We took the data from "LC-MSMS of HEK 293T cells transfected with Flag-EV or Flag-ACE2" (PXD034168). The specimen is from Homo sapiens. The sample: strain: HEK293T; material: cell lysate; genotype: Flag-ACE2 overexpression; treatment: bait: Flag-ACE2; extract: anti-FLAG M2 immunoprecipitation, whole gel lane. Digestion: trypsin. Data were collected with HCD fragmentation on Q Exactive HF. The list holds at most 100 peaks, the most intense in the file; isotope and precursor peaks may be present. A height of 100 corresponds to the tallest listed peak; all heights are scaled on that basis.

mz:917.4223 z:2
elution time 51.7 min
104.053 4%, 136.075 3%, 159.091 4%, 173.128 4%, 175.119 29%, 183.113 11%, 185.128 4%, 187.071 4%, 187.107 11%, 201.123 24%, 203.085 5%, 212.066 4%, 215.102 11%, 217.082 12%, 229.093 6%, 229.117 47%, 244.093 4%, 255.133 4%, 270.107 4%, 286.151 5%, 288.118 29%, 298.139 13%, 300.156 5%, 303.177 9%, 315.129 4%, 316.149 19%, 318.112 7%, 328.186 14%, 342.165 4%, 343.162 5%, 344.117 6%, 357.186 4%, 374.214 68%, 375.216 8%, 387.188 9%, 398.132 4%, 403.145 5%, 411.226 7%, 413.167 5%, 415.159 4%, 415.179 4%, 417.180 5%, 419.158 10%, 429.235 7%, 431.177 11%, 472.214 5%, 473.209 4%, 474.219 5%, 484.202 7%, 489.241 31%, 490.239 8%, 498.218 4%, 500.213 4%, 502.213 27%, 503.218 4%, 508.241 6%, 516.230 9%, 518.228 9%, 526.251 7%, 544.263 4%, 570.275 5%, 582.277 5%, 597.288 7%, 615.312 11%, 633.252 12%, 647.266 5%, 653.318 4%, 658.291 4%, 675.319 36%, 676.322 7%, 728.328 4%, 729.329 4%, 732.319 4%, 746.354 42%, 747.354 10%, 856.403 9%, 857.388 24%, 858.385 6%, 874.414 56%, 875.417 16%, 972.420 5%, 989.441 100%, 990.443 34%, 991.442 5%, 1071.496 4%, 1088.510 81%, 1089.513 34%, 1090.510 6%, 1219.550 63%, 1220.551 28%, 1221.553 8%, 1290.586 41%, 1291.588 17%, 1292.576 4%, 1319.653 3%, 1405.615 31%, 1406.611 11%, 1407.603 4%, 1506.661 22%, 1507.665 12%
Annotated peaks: 175.119: y1; 303.177: y2; 374.214: y3; 489.241: y4; 675.319: y5; 746.354: y6; 874.414: y7; 989.441: y8; 1219.550: y10; 1290.586: y11; 1405.615: y12; 1506.661: y13; 229.117: b2; 328.186: b3; 429.235: b4; 544.263: b5; 286.151: y2-NH3; 357.186: y3-NH3; 472.214: y4-NH3; 658.291: y5-NH3; 856.403: y7-H2O; 857.388: y7-NH3; 972.420: y8-NH3; 411.226: b4-H2O; 526.251: b5-H2O; 597.288: b6-H2O; 728.328: b7-H2O; 201.123: a2; 187.071: internal DA; 187.107: internal DV-CO; 203.085: internal AM; 215.102: internal DV; 217.082: internal TD; 244.093: internal DQ; 270.107: internal TDA-H2O; 288.118: internal TDA; 298.139: internal DVT-H2O; 315.129: internal DQA; 316.149: internal DVT; 318.112: internal DAM; 343.162: internal VDQ; 387.188: internal VTDA; 417.180: internal DAMV; 419.158: internal TDAM; 431.177: internal DVTD; 104.053: immonium M; 159.091: immonium W; 375.216: y3 isotope; 676.322: y5 isotope; 729.329: b7-H2O isotope; 747.354: y6 isotope; 858.385: y7-NH3 isotope; 875.417: y7 isotope; 990.443: y8 isotope; 991.442: y8 2nd isotope; 1220.551: y10 isotope; 1221.553: y10 2nd isotope; 1291.588: y11 isotope; 1406.611: y12 isotope; 1407.603: y12 2nd isotope; 1507.665: y13 isotope
Candidate peptides: {"IDVTDAMVDQAWDAQR": "firm, 99%"}
Mass error: -3.4 ppm | Share of listed intensity explained: 76% | Backbone bonds with an ion: 13 of 15 | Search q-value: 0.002 | From protein: Angiotensin-converting enzyme 2 (ACE2, Q9BYF1) | Residues: 291-306 | Observed mass: 1832.830 Da | Stretches of unproven order: I1-D2, M7-V8